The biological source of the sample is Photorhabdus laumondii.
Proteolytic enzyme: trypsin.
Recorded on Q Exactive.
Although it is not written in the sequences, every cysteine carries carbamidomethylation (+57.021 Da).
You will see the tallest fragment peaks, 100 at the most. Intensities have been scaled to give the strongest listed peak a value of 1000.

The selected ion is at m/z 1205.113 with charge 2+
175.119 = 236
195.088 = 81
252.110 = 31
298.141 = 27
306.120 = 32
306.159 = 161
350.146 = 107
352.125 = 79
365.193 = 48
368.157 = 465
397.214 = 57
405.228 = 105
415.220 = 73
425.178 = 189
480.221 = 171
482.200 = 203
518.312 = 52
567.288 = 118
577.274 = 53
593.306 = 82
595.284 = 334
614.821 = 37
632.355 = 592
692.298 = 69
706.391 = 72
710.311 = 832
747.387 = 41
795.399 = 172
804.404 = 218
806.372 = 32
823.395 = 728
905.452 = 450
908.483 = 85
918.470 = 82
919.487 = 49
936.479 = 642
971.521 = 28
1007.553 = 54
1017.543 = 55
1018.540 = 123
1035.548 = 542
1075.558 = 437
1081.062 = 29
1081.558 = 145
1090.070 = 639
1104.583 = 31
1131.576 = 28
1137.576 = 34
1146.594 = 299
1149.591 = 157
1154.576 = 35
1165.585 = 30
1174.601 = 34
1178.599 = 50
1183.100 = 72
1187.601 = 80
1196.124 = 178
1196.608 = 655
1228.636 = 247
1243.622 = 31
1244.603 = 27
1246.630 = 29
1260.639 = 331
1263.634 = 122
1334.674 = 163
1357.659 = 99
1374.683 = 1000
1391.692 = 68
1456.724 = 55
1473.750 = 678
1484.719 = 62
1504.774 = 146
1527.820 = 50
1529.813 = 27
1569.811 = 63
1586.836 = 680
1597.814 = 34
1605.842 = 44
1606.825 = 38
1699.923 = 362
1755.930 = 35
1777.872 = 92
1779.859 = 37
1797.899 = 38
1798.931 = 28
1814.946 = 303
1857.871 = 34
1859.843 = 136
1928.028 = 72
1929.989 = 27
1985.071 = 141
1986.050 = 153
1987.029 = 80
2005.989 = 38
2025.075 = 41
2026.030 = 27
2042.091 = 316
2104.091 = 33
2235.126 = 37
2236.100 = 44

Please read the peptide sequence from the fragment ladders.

The precursor has m/z 1205.113 and charge 2+, which gives a neutral mass of 2408.211 Da.

Take water plus a proton (19.018) as the start and read the y series from the C-terminus:
y1 175.119: +156.101 = R
y2 306.159: +131.040 = M
y3 405.228: +99.069 = V
y4 518.312: +113.084 = L/I
y5 632.355: +114.043 = N
y6 747.387: +115.032 = D
y7 804.404: +57.017 = G
y8 905.452: +101.048 = T
y9 1018.540: +113.088 = L/I
y10 1075.558: +57.018 = G
y11 1146.594: +71.036 = A
y12 1260.639: +114.045 = N
y13 1374.683: +114.044 = N
y14 1473.750: +99.067 = V
y15 1586.836: +113.086 = L/I
y16 1699.923: +113.087 = L/I
y17 1814.946: +115.023 = D
y18 1928.028: +113.082 = L/I
What is left from the last y ion to MH+: 481.19 = a gap of unknown composition

Stepping through the b ions from the N-terminus, beginning from a proton (1.007):
b 368.157: +367.150 = a gap of unknown composition
b 425.178: +57.021 = G
b 482.200: +57.022 = G
b 595.284: +113.084 = L/I
b 710.311: +115.027 = D
b 823.395: +113.084 = L/I
b 936.479: +113.084 = L/I
b 1035.548: +99.069 = V
b 1149.591: +114.043 = N
b 1263.634: +114.043 = N
b 1334.674: +71.040 = A
b 1391.692: +57.018 = G
b 1504.774: +113.082 = L/I
b 1777.872: +273.098 = a gap that fits C(+57.02) + L/I, or S + W (order open)
b 2235.126: +457.254 = a gap of unknown composition
MH+ less water exceeds the last b ion by 156.08, corresponding to R

The steps fix [gap 367.150]GGLDLLVNNAGLTGDNLVMR, where a mass stands for residues that they leave open. I and L are not distinguished.

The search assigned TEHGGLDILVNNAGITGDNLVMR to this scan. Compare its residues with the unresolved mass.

The gap of 367.150 is TEH, calculated 367.149.
Total: 2408.212 Da calculated, 2408.211 Da from the precursor.

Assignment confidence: near certain
Identified fragments: y13 (1374.683) | b7 (710.311) | b8 (823.395) | y15 (1586.836) | y14 (1473.750) | parent-NH3++ (1196.608) | b9 (936.479) | y21++ (1090.070) | y5 (632.355) | b10 (1035.548) | b3 (368.157) | y8 (905.452) | y10 (1075.558) | y16 (1699.923) | b6 (595.284) | y12 (1260.639) | y17 (1814.946) | y11 (1146.594) | y1 (175.119) | y7 (804.404) | b5 (482.200) | b4 (425.178) | a8 (795.399) | b13 (1334.674) | y2 (306.159) | b11 (1149.591) | b15 (1504.774) | y21-NH3++ (1081.558) | y9 (1018.540) | b12 (1263.634) | a6 (567.288) | b3-H2O (350.146) | y3 (405.228) | y13-NH3 (1357.659) | b18 (1777.872) | a9 (908.483) | b9-H2O (918.470) | internal HG (195.088) | y18 (1928.028) | b7-H2O (692.298) | b14 (1391.692) | y15-NH3 (1569.811) | y14-NH3 (1456.724) | b10-H2O (1017.543) | a10 (1007.553) | b6-H2O (577.274) | y4 (518.312) | b9-H2O iso1 (919.487) | internal HGGL (365.193) | b22 iso1 (2236.100) | y6 (747.387) | b22 (2235.126) | internal HGG (252.110) | y12-NH3 (1243.622) | y21-H2O++ (1081.062) | b11-H2O (1131.576)